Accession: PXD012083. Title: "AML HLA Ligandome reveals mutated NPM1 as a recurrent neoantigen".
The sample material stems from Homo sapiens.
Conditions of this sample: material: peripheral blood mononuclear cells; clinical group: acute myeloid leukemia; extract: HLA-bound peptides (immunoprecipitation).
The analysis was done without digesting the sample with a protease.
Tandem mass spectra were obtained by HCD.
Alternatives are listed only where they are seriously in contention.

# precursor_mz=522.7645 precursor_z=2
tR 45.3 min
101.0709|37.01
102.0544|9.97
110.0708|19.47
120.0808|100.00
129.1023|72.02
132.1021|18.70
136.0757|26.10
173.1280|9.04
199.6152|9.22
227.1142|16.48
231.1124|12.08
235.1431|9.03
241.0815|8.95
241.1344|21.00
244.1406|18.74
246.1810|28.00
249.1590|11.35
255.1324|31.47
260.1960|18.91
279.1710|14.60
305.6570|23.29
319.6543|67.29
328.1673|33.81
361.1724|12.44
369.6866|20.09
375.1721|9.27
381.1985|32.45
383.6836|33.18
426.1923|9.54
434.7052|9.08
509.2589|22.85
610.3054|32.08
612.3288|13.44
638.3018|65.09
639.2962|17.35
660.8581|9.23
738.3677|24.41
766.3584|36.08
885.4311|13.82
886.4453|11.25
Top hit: SRHQEQFI (firm)
Formula: C45H69N15O14; Monoisotopic mass: 1043.5148 Da; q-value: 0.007; Protein match: UV excision repair protein RAD23 homolog A (RAD23A, P54725); Protein's organism: Homo sapiens; Precursor neutral mass: 1043.514 Da; Residues the ladder does not order: S1-R2
Fragment assignments: y1 132.1021; y2 279.1710; b2 244.1406; b3 381.1985; b4 509.2589; b4++ 255.1324; b5 638.3018; b5++ 319.6543; b6 766.3584; b6++ 383.6836; b2-NH3 227.1142; b6-NH3++ 375.1721; a5 610.3054; a6 738.3677; Q immonium 101.0709; E immonium 102.0544; H immonium 110.0708; F immonium 120.0808